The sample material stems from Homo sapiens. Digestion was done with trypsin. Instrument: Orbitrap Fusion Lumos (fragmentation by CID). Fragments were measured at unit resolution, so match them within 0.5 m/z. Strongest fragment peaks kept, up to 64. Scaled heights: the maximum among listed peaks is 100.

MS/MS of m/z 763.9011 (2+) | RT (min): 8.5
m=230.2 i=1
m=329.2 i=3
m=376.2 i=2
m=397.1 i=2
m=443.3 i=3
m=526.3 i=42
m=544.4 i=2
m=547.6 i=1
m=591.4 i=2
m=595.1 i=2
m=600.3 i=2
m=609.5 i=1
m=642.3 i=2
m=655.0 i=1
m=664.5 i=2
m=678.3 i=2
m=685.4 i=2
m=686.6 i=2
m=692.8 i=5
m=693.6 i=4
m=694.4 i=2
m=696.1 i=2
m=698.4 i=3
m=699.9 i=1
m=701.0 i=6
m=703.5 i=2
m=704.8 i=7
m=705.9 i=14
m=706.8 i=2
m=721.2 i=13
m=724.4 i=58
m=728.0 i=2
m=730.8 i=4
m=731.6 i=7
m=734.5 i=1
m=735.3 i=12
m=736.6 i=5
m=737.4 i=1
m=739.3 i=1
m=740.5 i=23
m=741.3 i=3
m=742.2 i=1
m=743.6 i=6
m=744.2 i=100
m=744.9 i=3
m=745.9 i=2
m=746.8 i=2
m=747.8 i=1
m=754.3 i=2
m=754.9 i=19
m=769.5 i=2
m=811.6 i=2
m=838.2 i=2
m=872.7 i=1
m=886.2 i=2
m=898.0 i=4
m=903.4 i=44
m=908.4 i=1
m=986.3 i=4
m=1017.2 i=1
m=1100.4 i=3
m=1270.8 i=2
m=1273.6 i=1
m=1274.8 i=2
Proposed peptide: [TMT6plex]-VNT[Phospho]PAGSSQK[TMT6plex], probability 0.95
Modified residues: a TMT 6/10/11-plex tag on the N-terminus, phosphorylation on T3 and a TMT 6/10/11-plex tag on K10
Formula: C56[13C]8H110N15[15N]2O23P
Theoretical neutral mass: 1525.7907 Da
Error: -2.0 ppm
Matched intensity: 32%
Backbone bonds with an ion: 7 of 9
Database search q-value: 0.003
From protein: Vacuolar protein sorting-associated protein 72 homolog (VPS72, Q15906)
Position in protein: 101-110
Precursor neutral mass: 1525.788 Da
Order not fixed by the main ion series: G6-S7, S8-Q9
Annotated peaks: b1+ = 329.2, y1+ = 376.2, b2+ = 443.3, b3-H3PO4+ = 526.3, y3+ = 591.4, b5-H3PO4+ = 694.4, b4+ = 721.2, y5+ = 735.3, precursor-H2O++ = 754.9, y7+ = 903.4, y8-H3PO4+ = 986.3, y9-H3PO4+ = 1100.4